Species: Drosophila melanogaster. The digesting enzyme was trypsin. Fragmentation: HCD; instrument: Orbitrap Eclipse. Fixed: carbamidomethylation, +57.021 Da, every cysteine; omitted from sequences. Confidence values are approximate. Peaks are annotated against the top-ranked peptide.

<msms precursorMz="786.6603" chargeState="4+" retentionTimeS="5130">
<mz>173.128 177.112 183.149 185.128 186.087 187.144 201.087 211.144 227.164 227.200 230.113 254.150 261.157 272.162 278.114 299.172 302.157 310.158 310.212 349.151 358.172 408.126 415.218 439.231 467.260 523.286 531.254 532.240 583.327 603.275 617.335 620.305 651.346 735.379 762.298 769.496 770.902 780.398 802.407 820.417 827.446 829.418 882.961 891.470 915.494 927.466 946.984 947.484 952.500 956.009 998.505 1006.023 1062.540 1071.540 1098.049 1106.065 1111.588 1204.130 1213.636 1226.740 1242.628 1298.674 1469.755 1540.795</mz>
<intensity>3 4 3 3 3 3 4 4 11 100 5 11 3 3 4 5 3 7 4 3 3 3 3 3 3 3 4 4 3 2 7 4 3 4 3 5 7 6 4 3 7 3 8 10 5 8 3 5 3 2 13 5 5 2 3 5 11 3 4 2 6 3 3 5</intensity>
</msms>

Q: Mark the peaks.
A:
y8	998.51
b3-H2O	254.15
y9	1111.59
y15++	891.47
y7	927.47
y15-NH3++	882.96
y13++	770.90
y14++	827.45
y5	617.34
y10	1242.63
y6	780.40
b9-H2O	915.49
y16-NH3++ isotope	947.48
y19++	1106.07
TQ internal	230.11
y13	1540.80
LAN internal	299.17
y17++	1006.02
YN internal	278.11
AE internal	201.09
b8-H2O	802.41
b6	620.31
b5-NH3	532.24
y12++	735.38
b5-H2O	531.25
y3-NH3	358.17
y16-NH3++	946.98
b8	820.42
NA internal	186.09
LA internal	185.13
b3	272.16
YNA internal	349.15
y12	1469.76
y21-H2O++	1204.13
y2	261.16
TLAE internal	415.22
FYK internal	439.23
b6-NH3	603.28

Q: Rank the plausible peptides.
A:
#1 ASLYNAVTLAETQQLANLMLAFYKNNKN (prob. 0.99)

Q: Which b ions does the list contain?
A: b3, b6 and b8.

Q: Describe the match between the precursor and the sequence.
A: The calculated m/z comes out at 786.6603, for an error of 0.0 ppm.